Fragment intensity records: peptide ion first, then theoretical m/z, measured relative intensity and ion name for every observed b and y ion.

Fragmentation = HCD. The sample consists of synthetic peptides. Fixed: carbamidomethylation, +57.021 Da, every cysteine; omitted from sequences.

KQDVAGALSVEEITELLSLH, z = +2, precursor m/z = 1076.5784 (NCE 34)
156.077 = 100 y1
257.161 = 8 b2
269.161 = 26 y2
356.193 = 36 y3
372.188 = 17 b3
469.277 = 19 y4
471.256 = 14 b4
485.272 = 2 b10^2
542.293 = 13 b5
549.793 = 3 b11^2
582.361 = 14 y5
599.315 = 5 b6
614.314 = 12 b12^2
670.352 = 19 b7
670.856 = 4 b13^2
685.364 = 1 y12^2
711.404 = 7 y6
721.380 = 6 b14^2
783.436 = 19 b8
785.902 = 5 b15^2
812.451 = 12 y7
841.454 = 1 y16^2
842.444 = 4 b16^2
870.468 = 10 b9
898.986 = 1 b17^2
925.535 = 4 y8
942.502 = 1 b18^2
969.536 = 9 b10
1054.578 = 4 y9
1098.579 = 6 b11
1183.620 = 7 y10
1227.622 = 9 b12
1282.689 = 3 y11
1340.706 = 4 b13
1369.721 = 7 y12
1482.805 = 2 y13

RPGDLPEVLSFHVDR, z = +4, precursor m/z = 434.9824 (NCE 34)
175.119 = 12 y1
213.608 = 1 b4^2
254.161 = 2 b2
263.640 = 11 y4^2
270.150 = 1 b5^2
290.146 = 5 y2
311.183 = 2 b3
318.677 = 1 b6^2
337.174 = 5 y5^2
380.690 = 9 y6^2
389.214 = 13 y3
400.212 = 8 y10^3
426.210 = 100 b4
437.233 = 10 y7^2
486.767 = 5 y8^2
526.273 = 17 y4
539.294 = 32 b5
551.288 = 3 y9^2
599.814 = 2 y10^2
673.342 = 10 y5
760.374 = 29 y6
765.389 = 6 b7
873.458 = 16 y7
972.526 = 6 y8
1101.569 = 2 y9

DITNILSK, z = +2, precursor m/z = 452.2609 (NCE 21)
147.113 = 2 y1
229.118 = 29 b2
234.145 = 8 y2
330.166 = 3 b3
338.205 = 3 y6^2
347.229 = 4 y3
394.747 = 2 y7^2
444.209 = 1 b4
460.313 = 3 y4
557.293 = 2 b5
574.356 = 9 y5
670.377 = 1 b6
675.404 = 100 y6
757.409 = 1 b7

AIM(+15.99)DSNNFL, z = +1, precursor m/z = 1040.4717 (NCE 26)
185.128 = 4 b2
279.170 = 2 y2
332.164 = 27 b3
393.213 = 3 y3
447.191 = 24 b4
507.256 = 5 y4
534.223 = 31 b5
594.288 = 4 y5
648.266 = 24 b6
709.315 = 6 y6
762.309 = 54 b7
856.351 = 22 y7
909.377 = 100 b8

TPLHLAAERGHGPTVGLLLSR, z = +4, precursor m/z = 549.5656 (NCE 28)
175.119 = 8 y1
199.108 = 10 b2
244.663 = 13 y4^2
262.151 = 27 y2
301.205 = 6 y5^2
312.192 = 4 b3
329.716 = 4 y6^2
375.235 = 91 y3
379.250 = 4 y7^2
414.223 = 7 b12^3
446.574 = 7 b13^3
449.251 = 9 b4
478.300 = 6 y9^2
480.257 = 34 b14^3
488.319 = 99 y4
497.951 = 17 y14^3
513.279 = 14 b15^3
532.286 = 63 b16^3
545.309 = 45 y16^3
562.335 = 4 b5
569.981 = 22 b17^3
583.004 = 5 y17^3
592.320 = 16 b11^2
601.403 = 27 y5
607.676 = 14 b18^3
620.831 = 31 b12^2
628.690 = 20 y18^3
658.425 = 100 y6
666.385 = 22 y19^3
698.736 = 9 y20^3
719.881 = 31 b14^2
746.423 = 4 y14^2
757.493 = 14 y7
769.415 = 15 b15^2
797.926 = 61 b16^2
817.460 = 5 y16^2
854.468 = 33 b17^2
858.541 = 7 y8
874.002 = 5 y17^2
911.010 = 6 b18^2

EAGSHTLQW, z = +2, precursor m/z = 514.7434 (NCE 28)
201.087 = 8 b2
205.097 = 100 y1
258.108 = 1 b3
292.127 = 2 b6^2
333.156 = 11 y2
412.698 = 4 b8^2
482.199 = 4 b5
583.247 = 8 b6
684.346 = 1 y5
696.331 = 26 b7
771.378 = 1 y6
824.390 = 63 b8
828.400 = 14 y7
899.437 = 4 y8

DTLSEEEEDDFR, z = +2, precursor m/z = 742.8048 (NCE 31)
175.119 = 9 y1
217.082 = 37 b2
322.187 = 61 y2
330.166 = 7 b3
417.198 = 6 b4
437.214 = 14 y3
546.241 = 2 b5
552.241 = 12 y4
634.768 = 1 y10^2
675.283 = 1 b6
681.284 = 19 y5
810.326 = 32 y6
939.369 = 47 y7
1068.412 = 41 y8
1155.444 = 100 y9
1268.528 = 15 y10

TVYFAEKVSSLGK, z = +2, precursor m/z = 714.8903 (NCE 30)
147.113 = 8 y1
201.123 = 47 b2
204.134 = 19 y2
317.218 = 4 y3
364.187 = 24 b3
404.250 = 6 y4
459.766 = 8 y9^2
491.282 = 13 y5
511.255 = 4 b4
533.301 = 25 y10^2
582.292 = 2 b5
590.351 = 13 y6
614.832 = 100 y11^2
664.366 = 9 y12^2
711.335 = 1 b6
718.446 = 17 y7
847.488 = 21 y8
918.525 = 46 y9
938.498 = 6 b8
1025.530 = 5 b9
1065.594 = 39 y10
1228.657 = 47 y11

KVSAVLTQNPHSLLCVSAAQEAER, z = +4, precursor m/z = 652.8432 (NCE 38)
175.119 = 100 y1
228.171 = 13 b2
304.162 = 9 y2
315.203 = 7 b3
375.199 = 47 y3
485.308 = 22 b5
504.241 = 66 y4
588.330 = 19 b11^2
598.392 = 20 b6
631.846 = 45 b12^2
632.300 = 78 y5
688.388 = 47 b13^2
703.337 = 94 y6
744.930 = 42 b14^2
774.374 = 64 y7
824.946 = 20 b15^2
834.412 = 11 y15^2
861.406 = 68 y8
874.480 = 12 b16^2
960.474 = 16 y9

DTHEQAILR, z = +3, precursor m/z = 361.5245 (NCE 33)
175.119 = 100 y1
217.082 = 1 b2
288.203 = 88 y2
354.141 = 15 b3
401.287 = 38 y3
433.746 = 4 y7^2
472.324 = 15 y4
483.183 = 16 b4
600.383 = 4 y5
611.242 = 13 b5
682.279 = 5 b6
729.425 = 6 y6

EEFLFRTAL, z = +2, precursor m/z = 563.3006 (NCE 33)
132.102 = 9 y1
203.139 = 3 y2
259.092 = 27 b2
304.182 = 4 y5^2
360.724 = 1 y6^2
406.161 = 6 b3
434.258 = 1 y7^2
460.288 = 26 y4
519.245 = 1 b4
607.356 = 100 y5
720.440 = 53 y6
822.414 = 1 b6
867.509 = 56 y7
923.462 = 1 b7
994.499 = 2 b8
996.551 = 3 y8

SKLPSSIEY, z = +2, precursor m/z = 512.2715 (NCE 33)
182.081 = 100 y1
216.134 = 27 b2
311.124 = 7 y2
329.218 = 24 b3
357.213 = 12 b7^2
426.271 = 3 b4
513.303 = 6 b5
600.335 = 33 b6
695.325 = 7 y6
713.419 = 27 b7
808.409 = 6 y7
842.462 = 16 b8